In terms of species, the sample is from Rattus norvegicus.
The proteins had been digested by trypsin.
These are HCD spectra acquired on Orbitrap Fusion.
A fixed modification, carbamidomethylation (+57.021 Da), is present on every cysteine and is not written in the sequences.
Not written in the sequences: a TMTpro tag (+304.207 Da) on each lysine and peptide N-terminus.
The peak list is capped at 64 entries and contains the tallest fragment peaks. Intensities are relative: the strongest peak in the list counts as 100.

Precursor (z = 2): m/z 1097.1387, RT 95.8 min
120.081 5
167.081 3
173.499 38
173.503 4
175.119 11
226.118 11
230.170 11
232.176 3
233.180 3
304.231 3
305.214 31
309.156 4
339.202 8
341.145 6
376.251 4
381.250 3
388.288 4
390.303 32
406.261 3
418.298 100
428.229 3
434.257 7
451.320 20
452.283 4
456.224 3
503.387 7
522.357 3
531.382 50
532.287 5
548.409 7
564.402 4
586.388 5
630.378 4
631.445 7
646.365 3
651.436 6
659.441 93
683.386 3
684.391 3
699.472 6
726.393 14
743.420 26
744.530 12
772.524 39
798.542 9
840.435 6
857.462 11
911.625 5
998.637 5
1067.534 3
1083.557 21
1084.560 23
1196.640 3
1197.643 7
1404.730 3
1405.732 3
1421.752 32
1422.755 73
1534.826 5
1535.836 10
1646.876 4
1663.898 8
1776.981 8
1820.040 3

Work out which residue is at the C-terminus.
It is arginine (R).

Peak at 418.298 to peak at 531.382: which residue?
Gap of 113.084 observed, consistent with residue mass 113.084 for leucine or isoleucine (L/I).

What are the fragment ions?
175.119 -> y1 +R | 646.365 -> y5 | 743.420 -> y6 +P | 857.462 -> y7 +N | 1083.557 -> y9 +PE | 1196.640 -> y10 +L | 1421.752 -> y12 +PQ | 1534.826 -> y13 +I | 418.298 -> b1 +L | 531.382 -> b2 +I | 659.441 -> b3 +Q | 772.524 -> b4 +I | 532.287 -> y4-NH3 | 726.393 -> y6-NH3 | 840.435 -> y7-NH3 | 1404.730 -> y12-NH3 | 390.303 -> a1 | 503.387 -> a2 | 631.445 -> a3 | 744.530 -> a4 | 226.118 -> internal PQ | 309.156 -> internal NPP | 339.202 -> internal QIP | 341.145 -> internal PEN | 452.283 -> internal IQIP | 456.224 -> internal PPNF | 120.081 -> immonium F | 305.214 -> tag ion | 1084.560 -> y9 iso1 | 1405.732 -> y12-NH3 iso1

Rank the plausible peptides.
LIQIPQLPENPPNFLR (99%)

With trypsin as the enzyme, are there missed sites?
The peptide contains none.

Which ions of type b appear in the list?
b1, b2, b3 and b4.